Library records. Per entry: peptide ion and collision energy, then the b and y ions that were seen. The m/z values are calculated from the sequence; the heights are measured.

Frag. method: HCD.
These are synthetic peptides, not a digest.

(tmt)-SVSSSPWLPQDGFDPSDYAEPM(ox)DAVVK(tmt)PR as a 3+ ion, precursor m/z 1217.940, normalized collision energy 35
175.119 (5) (y1)
272.172 (17) (y2)
317.202 (6) (b1)
364.753 (2) (y4++)
414.287 (2) (y5++)
416.271 (10) (b2)
449.805 (25) (y6++)
503.303 (10) (b3)
507.319 (2) (y7++)
590.335 (16) (b4)
629.363 (9) (y9++)
677.367 (62) (b5)
693.884 (2) (y10++)
728.498 (7) (y4)
774.419 (3) (b6)
810.935 (6) (y12++)
827.566 (5) (y5)
868.448 (1) (y13++)
898.604 (33) (y6)
960.499 (90) (b7)
1013.630 (8) (y7)
1073.583 (100) (b8)
1120.049 (4) (y18++)
1257.719 (21) (y9)
1290.118 (4) (y21++)
1298.694 (4) (b10)
1386.761 (5) (y10)
1413.721 (9) (b11)
1457.798 (5) (y11)
1470.743 (2) (b12)
1617.811 (3) (b13)
1620.862 (3) (y12)
1732.838 (9) (b14)
1919.973 (4) (y15)

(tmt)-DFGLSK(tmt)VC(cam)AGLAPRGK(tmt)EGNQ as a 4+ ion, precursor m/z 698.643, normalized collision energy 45
147.076 (24) (y1)
345.197 (100) (b1)
492.266 (21) (b2)
549.287 (50) (b3)
553.834 (49) (b6++)
557.812 (4) (y8++)
603.368 (24) (b7++)
644.369 (7) (b14+++)
649.873 (3) (y10++)
662.371 (36) (b4)
663.377 (10) (b15+++)
678.383 (5) (y11++)
683.384 (24) (b8++)
710.733 (4) (y16+++)
713.902 (5) (y12++)
718.902 (12) (b9++)
747.413 (55) (b10++)
748.428 (19) (y17+++)
749.403 (19) (b5)
767.435 (12) (y18+++)
793.917 (6) (y13++)
803.955 (12) (b11++)
804.441 (11) (y5)
816.458 (6) (y19+++)
825.477 (5) (b17+++)
839.474 (9) (b12++)
843.451 (7) (y14++)
861.463 (17) (y6)
1114.617 (8) (y8)

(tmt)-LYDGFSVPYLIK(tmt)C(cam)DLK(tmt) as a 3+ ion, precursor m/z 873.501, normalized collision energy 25
343.254 (17) (b1)
376.276 (13) (y1)
489.360 (38) (y2)
506.318 (8) (b2)
561.341 (8) (y5++)
617.883 (8) (y6++)
621.345 (58) (b3)
674.425 (7) (y7++)
764.417 (11) (y4)
804.483 (49) (y9++)
825.434 (6) (b5)
897.534 (10) (y11++)
912.466 (8) (b6)
928.042 (19) (b12++)
999.579 (100) (y13++)
1011.535 (24) (b7)
1057.092 (16) (y14++)
1065.571 (68) (b14++)
1121.675 (10) (y5)
1122.113 (11) (b15++)
1138.624 (29) (y15++)

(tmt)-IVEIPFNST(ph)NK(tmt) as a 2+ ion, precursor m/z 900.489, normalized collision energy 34
343.254 (44) (b1)
376.276 (20) (y1)
442.323 (24) (b2)
490.319 (28) (y2)
558.768 (1) (y7++)
571.365 (100) (b3)
684.449 (72) (b4)
781.502 (3) (b5)
928.570 (3) (b6)
1042.613 (5) (b7)
1116.529 (8) (y7)
1129.646 (1) (b8)
1457.724 (2) (y10)

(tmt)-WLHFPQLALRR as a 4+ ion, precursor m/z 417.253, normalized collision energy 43
175.119 (53) (y1)
258.174 (2) (y4++)
285.184 (2) (y7+++)
314.716 (6) (y5++)
331.220 (2) (y2)
333.700 (9) (b3++)
334.207 (3) (y8+++)
378.746 (12) (y6++)
407.234 (2) (b4++)
416.250 (100) (b1)
427.272 (50) (y7++)
444.304 (2) (y3)
500.806 (7) (y8++)
515.341 (5) (y4)
529.334 (64) (b2)
628.425 (4) (y5)
666.393 (7) (b3)
756.484 (2) (y6)

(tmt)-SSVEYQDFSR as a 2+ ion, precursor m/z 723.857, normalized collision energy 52
175.119 (100) (y1)
262.151 (18) (y2)
317.202 (50) (b1)
404.234 (91) (b2)
409.219 (47) (y3)
503.303 (46) (b3)
524.246 (4) (y4)
632.345 (56) (b4)
795.409 (3) (b5)
815.368 (2) (y6)

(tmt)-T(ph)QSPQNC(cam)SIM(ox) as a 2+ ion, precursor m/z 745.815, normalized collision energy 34
166.053 (100) (y1)
279.137 (41) (y2)
366.169 (5) (y3)
411.184 (13) (b1)
526.200 (5) (y4)
539.243 (8) (b2)
626.275 (55) (b3)
851.386 (30) (b5)
865.354 (3) (y7)
965.429 (15) (b6)
1125.460 (4) (b7)

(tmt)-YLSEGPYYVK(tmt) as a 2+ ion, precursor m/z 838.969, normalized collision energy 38
376.276 (100) (y1)
393.234 (33) (b1)
475.344 (23) (y2)
506.318 (16) (b2)
593.350 (13) (b3)
638.407 (13) (y3)
722.392 (18) (b4)
779.414 (19) (b5)
801.471 (5) (y4)
898.524 (13) (y5)
955.545 (12) (y6)
1171.620 (6) (y8)
1202.593 (10) (b8)
1284.704 (7) (y9)
1301.661 (11) (b9)

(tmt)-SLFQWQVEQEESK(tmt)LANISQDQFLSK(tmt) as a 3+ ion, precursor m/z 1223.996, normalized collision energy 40
317.202 (58) (b1)
376.276 (49) (y1)
430.286 (65) (b2)
463.308 (61) (y2)
576.392 (37) (y3)
577.355 (67) (b3)
705.413 (100) (b4)
723.460 (30) (y4)
851.519 (37) (y5)
891.493 (40) (b5)
966.546 (21) (y6)
1019.551 (60) (b6)
1039.552 (17) (b13++)
1094.604 (10) (y7)
1096.094 (10) (b14++)
1118.620 (26) (b7)
1131.612 (8) (b15++)
1181.636 (31) (y8)
1188.634 (14) (b16++)
1247.662 (17) (b8)
1276.684 (6) (y18++)
1294.720 (8) (y9)
1408.763 (11) (y10)
1479.800 (11) (y11)